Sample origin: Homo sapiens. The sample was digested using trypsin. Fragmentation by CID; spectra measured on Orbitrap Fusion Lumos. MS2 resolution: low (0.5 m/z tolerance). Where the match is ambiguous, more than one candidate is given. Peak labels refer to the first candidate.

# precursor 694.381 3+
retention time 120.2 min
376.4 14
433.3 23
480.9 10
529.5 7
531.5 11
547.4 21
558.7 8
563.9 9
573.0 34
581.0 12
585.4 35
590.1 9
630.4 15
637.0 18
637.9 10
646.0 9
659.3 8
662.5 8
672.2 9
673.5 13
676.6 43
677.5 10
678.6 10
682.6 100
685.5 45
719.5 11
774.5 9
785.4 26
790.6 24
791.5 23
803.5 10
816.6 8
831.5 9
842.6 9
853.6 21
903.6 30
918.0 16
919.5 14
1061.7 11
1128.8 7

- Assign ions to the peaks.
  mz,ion
376.4,y1 +K[+229.1629]
433.3,y2 +G
547.4,y3 +N
676.6,y4 +E
791.5,y5 +D
919.5,y6 +Q
590.1,y9 2+ +GTT
719.5,b4
790.6,b5 +A
903.6,b6 +L
480.9,b7 2+ +G
1061.7,b8 +T
531.5,b8 2+
646.0,b10 2+ +TQ
529.5,y3-H2O
659.3,y4-NH3
774.5,y5-NH3
581.0,y9-H2O 2+
573.0,b9-H2O 2+
637.0,b10-H2O 2+
853.6,b14 2+ or y14-H2O 2+
677.5,y4 isotope

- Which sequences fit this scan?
    [+229.1629]-QFTLALGTTQDENGK[+229.1629], probability 0.99

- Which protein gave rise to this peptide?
  Sphingomyelin phosphodiesterase 4 (SMPD4, Q9NXE4), residues 678 to 692.

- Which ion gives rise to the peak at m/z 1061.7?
  The peak at m/z 1061.7 is b8: the first 8 residues (QFTLALGT), charge 1+.

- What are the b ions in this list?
  b4, b5, b6, b7, b8 and b10.